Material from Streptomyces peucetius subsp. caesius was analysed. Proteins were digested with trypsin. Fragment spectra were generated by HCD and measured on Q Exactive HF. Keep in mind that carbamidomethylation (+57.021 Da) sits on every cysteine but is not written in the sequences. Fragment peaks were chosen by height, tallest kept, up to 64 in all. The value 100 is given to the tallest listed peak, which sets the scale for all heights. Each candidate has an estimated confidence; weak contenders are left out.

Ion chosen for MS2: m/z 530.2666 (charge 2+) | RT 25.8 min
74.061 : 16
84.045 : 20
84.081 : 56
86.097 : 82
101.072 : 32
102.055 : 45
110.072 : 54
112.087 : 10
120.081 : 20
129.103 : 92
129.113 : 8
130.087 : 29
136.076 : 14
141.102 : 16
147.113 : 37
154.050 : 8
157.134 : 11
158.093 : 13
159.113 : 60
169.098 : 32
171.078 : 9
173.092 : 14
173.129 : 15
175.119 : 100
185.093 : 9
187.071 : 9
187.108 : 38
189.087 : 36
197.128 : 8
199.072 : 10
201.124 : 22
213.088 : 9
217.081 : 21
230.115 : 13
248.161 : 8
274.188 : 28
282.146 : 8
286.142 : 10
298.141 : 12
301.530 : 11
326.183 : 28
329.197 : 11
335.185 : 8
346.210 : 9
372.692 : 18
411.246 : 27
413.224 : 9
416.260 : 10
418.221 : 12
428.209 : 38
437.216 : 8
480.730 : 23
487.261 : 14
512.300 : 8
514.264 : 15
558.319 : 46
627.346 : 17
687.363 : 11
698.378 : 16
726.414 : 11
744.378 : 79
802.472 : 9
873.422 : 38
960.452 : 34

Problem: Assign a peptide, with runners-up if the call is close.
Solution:
#1 VSEGEFHVR (confidence 0.99)

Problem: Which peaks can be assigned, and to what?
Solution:
84.045: imm. E-H2O
102.055: imm. E
110.072: imm. H
112.087: imm. R-NH3
120.081: imm. F
129.113: imm. R
158.093: y1-NH3
159.113: a2
169.098: b2-H2O
175.119: y1
187.071: internal EG
187.108: b2
189.087: internal SE-CO
199.072: internal SE-H2O
217.081: internal SE
274.188: y2
298.141: b3-H2O
372.692: y6^2
411.246: y3
428.209: y7-H2O^2
437.216: y7^2
480.730: y8^2
558.319: y4
687.363: y5
744.378: y6
873.422: y7
960.452: y8

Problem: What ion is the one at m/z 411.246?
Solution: The signal at m/z 411.246 is annotated y3: the last 3 residues (HVR), charge 1+.

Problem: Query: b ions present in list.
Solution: b2.

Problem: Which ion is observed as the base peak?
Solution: m/z 175.119 is identified as y1, representing the last residue (R), charge 1+.

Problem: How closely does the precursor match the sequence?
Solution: The calculated m/z comes out at 530.2645, for an error of +3.9 ppm.